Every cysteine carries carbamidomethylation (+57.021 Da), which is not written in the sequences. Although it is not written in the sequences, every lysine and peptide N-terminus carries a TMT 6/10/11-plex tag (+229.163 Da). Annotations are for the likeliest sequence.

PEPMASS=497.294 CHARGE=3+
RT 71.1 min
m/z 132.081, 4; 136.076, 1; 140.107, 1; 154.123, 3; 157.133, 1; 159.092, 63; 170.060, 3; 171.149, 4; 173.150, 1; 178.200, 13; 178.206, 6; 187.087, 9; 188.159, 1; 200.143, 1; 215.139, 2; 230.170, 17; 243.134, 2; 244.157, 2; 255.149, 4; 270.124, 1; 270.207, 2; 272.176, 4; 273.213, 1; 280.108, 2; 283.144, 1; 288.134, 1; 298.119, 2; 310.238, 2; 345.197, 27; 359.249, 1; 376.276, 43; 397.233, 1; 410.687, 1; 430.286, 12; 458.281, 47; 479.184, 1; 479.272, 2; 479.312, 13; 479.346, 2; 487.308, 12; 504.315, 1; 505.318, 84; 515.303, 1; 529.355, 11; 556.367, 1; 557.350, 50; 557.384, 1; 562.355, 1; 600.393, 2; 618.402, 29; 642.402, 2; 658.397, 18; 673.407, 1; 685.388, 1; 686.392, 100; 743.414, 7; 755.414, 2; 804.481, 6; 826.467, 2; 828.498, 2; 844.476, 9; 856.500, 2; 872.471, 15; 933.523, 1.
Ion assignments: y1 = 376.276; y2 = 505.318; y3 = 618.402; y4 = 804.481; y5 = 933.523; b1 = 345.197; b2 = 458.281; b3 = 557.350; b4 = 686.392; b5 = 872.471; y1-NH3 = 359.249; y2-H2O = 487.308; y2-H2O^2 = 244.157; y3-H2O = 600.393; a2 = 430.286; a3 = 529.355; a4 = 658.397; a5 = 844.476; internal LE-CO = 215.139; internal LE = 243.134; Imm-W = 159.092; intact tag = 230.170
Proposed peptide: DLVEWLEK
Probability correct: 99%
Alternative assignments: none
PTMs: only the fixed ones
Elemental formula: C64[13C]8H114N12[15N]2O19
Calculated monoisotopic mass: 1488.8594 Da
Matched intensity: 82%
Protein's organism: Mus musculus
Precursor neutral mass: 1488.860 Da
Order not fixed by the main ion series: none

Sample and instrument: Sample organism: Mus musculus. For digestion, trypsin was used. Measured on Orbitrap Fusion Lumos (HCD).